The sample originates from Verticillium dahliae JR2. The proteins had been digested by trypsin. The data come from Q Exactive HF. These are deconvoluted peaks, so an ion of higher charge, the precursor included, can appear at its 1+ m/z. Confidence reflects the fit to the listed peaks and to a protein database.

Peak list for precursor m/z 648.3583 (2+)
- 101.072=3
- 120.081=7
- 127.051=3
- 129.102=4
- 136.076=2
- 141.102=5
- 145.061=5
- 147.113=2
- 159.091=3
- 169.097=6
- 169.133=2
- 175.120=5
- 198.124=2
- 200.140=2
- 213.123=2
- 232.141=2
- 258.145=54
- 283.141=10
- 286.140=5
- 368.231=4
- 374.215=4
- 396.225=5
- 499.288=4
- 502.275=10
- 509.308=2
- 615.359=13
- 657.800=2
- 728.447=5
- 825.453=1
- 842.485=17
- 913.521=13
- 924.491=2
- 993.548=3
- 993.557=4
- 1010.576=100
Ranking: {"(cam)-DLPANLLQAQR": "70%"}
Neutral mass: 1294.702 Da
Assigned peaks: {"101.072": "imm(Q)", "141.102": "internal PA-CO", "145.061": "a1", "169.097": "internal PA", "175.120": "y1", "258.145": "a2", "283.141": "internal PAN", "286.140": "b2", "374.215": "y3", "396.225": "internal LPAN", "502.275": "y4", "509.308": "internal PANLL", "615.359": "y5", "728.447": "y6", "825.453": "y7-NH3", "842.485": "y7", "913.521": "y8", "993.548": "b9", "1010.576": "y9"}